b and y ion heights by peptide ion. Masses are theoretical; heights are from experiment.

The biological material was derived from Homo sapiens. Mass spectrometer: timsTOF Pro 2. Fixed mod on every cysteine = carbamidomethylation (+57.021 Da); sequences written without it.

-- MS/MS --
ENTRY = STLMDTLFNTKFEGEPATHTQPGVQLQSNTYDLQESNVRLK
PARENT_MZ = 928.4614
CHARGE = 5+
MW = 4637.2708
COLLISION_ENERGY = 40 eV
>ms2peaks
358.724=55 "y6++"
433.212=331 "b4"
543.817=588 "y9++"
548.238=496 "b5"
649.286=484 "b6"
716.441=411 "y6"
762.370=502 "b7"
764.871=699 "b13++"
790.407=852 "y13++"
833.923=619 "y14++"
845.484=460 "y7"
897.953=509 "y15++"
906.430=705 "b16++"
909.439=423 "b8"
954.495=435 "y16++"
1018.524=515 "y17++"
1086.627=313 "y9"
1096.569=270 "y19++"
1175.555=999 "b21++"
1259.648=521 "y22++"
1302.126=600 "b24++"
1465.765=141 "y12"

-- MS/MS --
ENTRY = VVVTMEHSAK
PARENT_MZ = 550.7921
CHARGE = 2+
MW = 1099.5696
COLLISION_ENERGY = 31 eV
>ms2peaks
399.260=162 "b4"
442.241=209 "y4"
571.283=240 "y5"
659.343=121 "b6"
702.324=371 "y6"
796.402=177 "b7"
803.372=194 "y7"
902.440=999 "y8"
954.471=179 "b9"
1001.508=378 "y9"

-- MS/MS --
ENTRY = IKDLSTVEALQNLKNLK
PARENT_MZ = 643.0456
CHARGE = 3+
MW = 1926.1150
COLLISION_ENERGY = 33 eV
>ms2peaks
242.186=398 "b2"
260.197=155 "y2"
357.213=684 "b3"
365.235=521 "y6++"
374.240=386 "y3"
429.264=545 "y7++"
443.748=406 "b8++"
470.297=251 "b4"
485.806=569 "y8++"
502.335=609 "y4"
521.324=482 "y9++"
535.808=334 "b10++"
557.329=314 "b5"
599.838=394 "b11++"
615.419=267 "y5"
635.380=470 "y11++"
658.377=195 "b6"
685.904=529 "y12++"
729.420=414 "y13++"
729.462=330 "y6"
757.445=330 "b7"
785.962=625 "y14++"
834.470=295 "b15++"
843.475=999 "y15++"
857.520=199 "y7"
886.488=521 "b8"
907.523=414 "y16++"
957.525=410 "b9"
970.604=135 "y8"
1041.641=307 "y9"
1070.609=275 "b10"
1170.684=299 "y10"
1198.668=195 "b11"
1269.753=279 "y11"
1370.800=44 "y12"
1425.795=139 "b13"

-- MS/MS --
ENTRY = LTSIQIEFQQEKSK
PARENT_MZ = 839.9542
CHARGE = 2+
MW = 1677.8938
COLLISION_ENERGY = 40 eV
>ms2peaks
415.255=833 "b4"
491.282=999 "y4"
543.314=701 "b5"
656.398=595 "b6"
785.440=654 "b7"
894.468=678 "y7"
932.509=107 "b8"
1023.511=987 "y8"
1060.567=809 "b9"
1136.595=630 "y9"
1264.653=939 "y10"

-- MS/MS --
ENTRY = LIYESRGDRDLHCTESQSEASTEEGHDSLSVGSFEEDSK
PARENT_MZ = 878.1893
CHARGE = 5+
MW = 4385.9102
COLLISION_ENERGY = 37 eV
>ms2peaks
349.172=209 "y3"
421.182=813 "y7++"
499.227=664 "y9++"
607.257=999 "y5"
659.841=362 "b11++"
728.371=469 "b12++"
754.325=339 "y6"
819.436=390 "b7"
841.357=390 "y7"
898.379=344 "y8"
923.431=190 "b15++"
966.947=209 "b16++"
997.447=242 "y9"
1020.437=474 "y19++"
1055.956=428 "y20++"
1074.492=409 "b18++"
1084.479=107 "y10"
1120.477=404 "y21++"
1163.993=274 "y22++"
1174.532=158 "b20++"
1197.563=390 "y11"